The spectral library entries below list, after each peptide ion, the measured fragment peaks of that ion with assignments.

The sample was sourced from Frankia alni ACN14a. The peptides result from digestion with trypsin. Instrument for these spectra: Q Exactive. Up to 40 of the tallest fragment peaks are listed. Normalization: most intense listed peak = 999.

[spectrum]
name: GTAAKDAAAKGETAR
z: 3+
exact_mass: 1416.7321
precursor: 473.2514
# m/z, Relative, ion
111.627, 107, 
114.409, 103, 
129.102, 972, 
131.081, 164, a2
159.077, 214, b2
175.118, 112, y1
212.102, 145, b3-18
216.629, 153, 
216.648, 130, 
379.740, 114, 
420.563, 102, y13^3+
437.740, 136, y9^2+
457.246, 102, 
495.255, 170, y10^2+
533.269, 999, y5
559.306, 126, y11^2+
559.806, 138, y11^2+ M+1
594.819, 199, y12^2+
630.336, 199, y13^2+
661.361, 140, y6
732.401, 125, y7
989.498, 104, y10
P(correct): 0.99

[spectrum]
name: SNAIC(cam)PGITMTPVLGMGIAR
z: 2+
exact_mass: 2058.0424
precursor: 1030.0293
# m/z, Relative, ion
162.022, 56, 
175.120, 80, y1
179.049, 516, 
202.083, 216, b2
251.123, 73, 
273.120, 573, b3
295.145, 59, 
310.089, 354, 
315.112, 87, internal C(cam)PG
341.182, 60, 
355.160, 59, 
358.209, 89, a4
386.203, 157, b4
400.202, 66, 
426.198, 49, 
428.195, 67, internal IC(cam)PG
433.150, 134, 
457.156, 69, 
501.214, 48, 
546.231, 48, b5
604.325, 77, y6
671.289, 67, 
692.311, 50, 
727.833, 79, 
757.421, 62, y15^2+
837.430, 73, y16^2+
888.388, 55, 
913.530, 380, y9
916.379, 132, 
1001.474, 88, 
1014.578, 176, y10
1078.570, 51, 
1145.620, 177, y11
1246.668, 543, y12
1359.751, 57, y13
1416.775, 104, y14
1454.660, 79, 
1513.828, 999, y15
1601.728, 59, 
1673.859, 316, y16
P(correct): 0.99

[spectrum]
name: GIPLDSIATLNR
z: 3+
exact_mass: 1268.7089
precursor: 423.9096
# m/z, Relative, ion
110.072, 85, 
120.081, 389, 
129.102, 80, 
130.065, 114, 
143.118, 999, a2
171.113, 155, b2
173.128, 87, 
175.119, 373, y1
183.149, 811, internal IP-28
187.144, 116, 
206.613, 83, 
211.144, 292, internal IP
221.961, 81, 
225.196, 157, 
233.165, 363, 
249.650, 86, 
253.190, 89, 
259.140, 95, 
261.160, 121, 
289.161, 168, y2
311.170, 128, 
318.182, 111, 
326.171, 277, internal PLD
361.203, 94, 
395.191, 150, 
402.245, 220, y3
413.203, 191, internal PLDS
428.225, 106, 
472.252, 93, 
503.295, 382, y4
506.308, 112, 
556.323, 157, y5-18
574.331, 322, y5
585.328, 86, 
635.350, 313, 
748.437, 176, 
774.441, 115, y7
871.468, 88, y8-18
889.478, 211, y8
1002.549, 85, y9
P(correct): 0.99

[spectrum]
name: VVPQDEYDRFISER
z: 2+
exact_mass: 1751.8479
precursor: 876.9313
# m/z, Relative, ion
171.149, 172, a2
175.119, 325, y1
199.144, 55, b2
226.119, 113, internal PQ
341.146, 71, internal PQD
374.167, 30, y3-17
391.193, 55, y3
404.227, 180, 
470.187, 50, internal PQDE
504.278, 38, y4
543.273, 81, y8^2+
598.790, 33, y9-18^2+
607.793, 493, y9^2+
651.346, 110, y5
656.793, 30, y10-17^2+
665.307, 40, y10^2+
747.849, 78, 
748.267, 146, 
756.857, 39, 
760.346, 35, 
760.838, 59, 
768.857, 36, y12-18^2+
769.350, 378, y12-17^2+
777.863, 999, y12^2+
790.423, 46, y6-17
807.449, 198, y6
827.396, 91, y13^2+
867.927, 130, precursor-18^2+
1100.602, 41, 
1197.554, 31, y9-17
1312.581, 82, y10-17
1380.603, 43, 
1440.642, 29, y11-17
1494.682, 33, 
1536.717, 29, y12-18
1537.698, 116, y12-17
1550.737, 45, 
1554.721, 44, y12
1578.749, 129, b13
1596.747, 33, 
P(correct): 0.99

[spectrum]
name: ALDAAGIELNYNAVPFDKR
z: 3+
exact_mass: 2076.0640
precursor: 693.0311
# m/z, Relative, ion
143.118, 105, internal GI-28
157.134, 687, a2
171.113, 103, internal GI
175.119, 199, y1
185.129, 339, b2
187.071, 114, internal DA
229.118, 111, internal LD
235.108, 270, 
242.150, 76, internal AGI
258.109, 172, internal DAA
263.103, 157, 
285.155, 101, internal NAV
300.155, 547, b3
303.214, 567, y2
315.129, 157, internal DAAG
326.171, 80, 
329.146, 133, 
357.176, 82, internal ELN
371.192, 145, b4
392.147, 74, 
507.173, 153, 
523.299, 674, 
636.389, 106, 
637.388, 118, 
662.362, 999, y5
733.375, 97, y12^2+
761.431, 182, y6
764.442, 179, 
765.446, 226, 
775.429, 99, 
818.429, 126, y14^2+
832.469, 162, y7
888.518, 72, 
946.511, 273, y8
947.498, 208, 
993.554, 142, 
1109.573, 225, y9
1223.619, 246, y10
1336.700, 112, y11
1465.747, 109, y12
P(correct): 0.99